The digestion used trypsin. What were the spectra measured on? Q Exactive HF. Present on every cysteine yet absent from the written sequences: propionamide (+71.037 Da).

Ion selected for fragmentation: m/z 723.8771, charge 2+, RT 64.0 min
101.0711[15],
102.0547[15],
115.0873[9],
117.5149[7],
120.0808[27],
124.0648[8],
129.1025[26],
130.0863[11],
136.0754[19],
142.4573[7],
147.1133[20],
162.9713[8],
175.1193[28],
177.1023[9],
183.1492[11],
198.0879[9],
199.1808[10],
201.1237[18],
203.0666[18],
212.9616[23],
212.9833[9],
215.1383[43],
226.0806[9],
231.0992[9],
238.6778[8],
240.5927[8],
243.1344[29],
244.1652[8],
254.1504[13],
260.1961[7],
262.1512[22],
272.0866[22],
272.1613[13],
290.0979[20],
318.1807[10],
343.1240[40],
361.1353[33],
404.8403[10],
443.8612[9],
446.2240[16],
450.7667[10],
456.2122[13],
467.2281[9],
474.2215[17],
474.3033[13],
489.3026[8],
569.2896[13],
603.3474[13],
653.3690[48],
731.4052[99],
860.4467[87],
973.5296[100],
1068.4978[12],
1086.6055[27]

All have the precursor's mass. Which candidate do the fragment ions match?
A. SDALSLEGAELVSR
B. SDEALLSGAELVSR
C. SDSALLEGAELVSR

Candidate C, SDSALLEGAELVSR.

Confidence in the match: firm
Peaks accounted for: immonium E at 102.0547; y1 at 175.1193; b2 at 203.0666; LE-CO internal at 215.1383; LE internal at 243.1344; SAL-H2O internal at 254.1504; y2 at 262.1512; b3-H2O at 272.0866; SAL internal at 272.1613; b3 at 290.0979; b4-H2O at 343.1240; b4 at 361.1353; a5 at 446.2240; b5-H2O at 456.2122; b5 at 474.2215; y4 at 474.3033; b6-H2O at 569.2896; y5 at 603.3474; y7 at 731.4052; y8 at 860.4467; y9 at 973.5296; y10 at 1086.6055